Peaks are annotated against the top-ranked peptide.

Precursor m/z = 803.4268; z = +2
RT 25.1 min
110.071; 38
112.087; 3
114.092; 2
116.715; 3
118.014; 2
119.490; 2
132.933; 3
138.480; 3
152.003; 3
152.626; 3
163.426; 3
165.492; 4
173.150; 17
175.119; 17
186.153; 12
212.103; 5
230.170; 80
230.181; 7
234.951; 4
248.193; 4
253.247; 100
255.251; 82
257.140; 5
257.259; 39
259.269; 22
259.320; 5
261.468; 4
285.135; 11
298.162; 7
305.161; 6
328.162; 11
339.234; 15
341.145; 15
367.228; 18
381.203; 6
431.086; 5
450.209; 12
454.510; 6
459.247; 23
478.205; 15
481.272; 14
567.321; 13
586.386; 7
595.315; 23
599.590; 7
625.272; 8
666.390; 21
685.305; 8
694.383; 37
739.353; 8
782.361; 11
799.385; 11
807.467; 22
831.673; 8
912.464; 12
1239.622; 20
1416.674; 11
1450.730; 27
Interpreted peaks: y1 175.12, y3 459.25, y6 799.39, y7 912.46, y10 1239.62, b1 367.23, b2 481.27, b3 595.32, b4 694.38, b5 807.47, y2-NH3 305.16, y5-NH3 685.31, y6-NH3 782.36, a1 339.23, a3 567.32, a4 666.39, internal NNV 328.16, internal PNE 341.15, internal PNEH 478.21, internal PNEHF 625.27, Imm-H 110.07, Imm-R-NH3 112.09, cleaved tag 230.17
Hits:
- (tmt)-HNNVIPNEHFR: confident
Mass error: +1.0 ppm; Matched intensity: 50%; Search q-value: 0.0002; Stretches of unproven order: P6-E8, H9-F10

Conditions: This one is from Lathyrus oleraceus subsp. oleraceus. Conditions of this sample: material: seed protein isolate. enzyme=trypsin. Analysis was carried out on Q Exactive.